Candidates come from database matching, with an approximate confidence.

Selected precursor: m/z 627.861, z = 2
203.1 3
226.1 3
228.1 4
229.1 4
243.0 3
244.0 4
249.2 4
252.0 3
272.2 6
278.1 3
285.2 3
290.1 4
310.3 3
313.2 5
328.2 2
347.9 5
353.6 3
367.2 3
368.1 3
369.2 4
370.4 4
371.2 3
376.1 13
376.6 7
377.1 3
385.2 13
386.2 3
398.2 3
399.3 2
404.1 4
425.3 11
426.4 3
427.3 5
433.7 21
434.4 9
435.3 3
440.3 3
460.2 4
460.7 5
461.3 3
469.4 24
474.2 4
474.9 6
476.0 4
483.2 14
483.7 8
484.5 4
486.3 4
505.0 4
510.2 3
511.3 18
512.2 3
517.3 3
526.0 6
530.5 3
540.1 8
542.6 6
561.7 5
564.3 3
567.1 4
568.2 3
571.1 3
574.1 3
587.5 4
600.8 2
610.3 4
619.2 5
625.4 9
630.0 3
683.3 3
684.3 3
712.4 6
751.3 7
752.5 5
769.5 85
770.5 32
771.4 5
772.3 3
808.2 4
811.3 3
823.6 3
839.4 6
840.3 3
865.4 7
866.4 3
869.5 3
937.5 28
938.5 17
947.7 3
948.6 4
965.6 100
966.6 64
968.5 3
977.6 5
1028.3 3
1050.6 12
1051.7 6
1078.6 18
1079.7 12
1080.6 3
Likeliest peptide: RQLINSGPVIAS
Probability correct: 0.99
Modifications: none | Elemental formula: C54H95N17O17 | Calculated monoisotopic mass: 1253.7092 Da | Matched intensity: 57% | Cleavages seen: 9 of 11 | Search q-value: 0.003
Peak assignments:
290.1,y3
486.3,y5
285.2,b2
398.2,b3
511.3,b4
625.4,b5
712.4,b6
769.5,b7
385.2,b7^2
433.7,b8^2
965.6,b9
1078.6,b10
272.2,y3-18
948.6,b9-17
370.4,a3
937.5,a9
1050.6,a10
483.2,b9^2 or a4
512.2,b4 isotope
770.5,b7 isotope
966.6,b9 isotope
1079.7,b10 isotope

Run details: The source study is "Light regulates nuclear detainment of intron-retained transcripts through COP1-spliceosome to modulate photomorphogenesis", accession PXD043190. The sample was prepared from Arabidopsis thaliana. The study asks how light and the E3 ligase COP1 control intron retention and nuclear detainment of intron-retained transcripts through the spliceosome during Arabidopsis seedling photomorphogenesis. For this proteomics part, tagged dominant cop1-6 suppressor proteins (DCS1–DCS6) were immunoprecipitated from overexpression lines, and co-purified proteins were identified to define the DCS interactomes and their links to the spliceosome. Digestion: trypsin. The instrument in this experiment was Orbitrap Fusion; ions were fragmented by HCD. The fragment scans are low resolution (about ±0.5 m/z).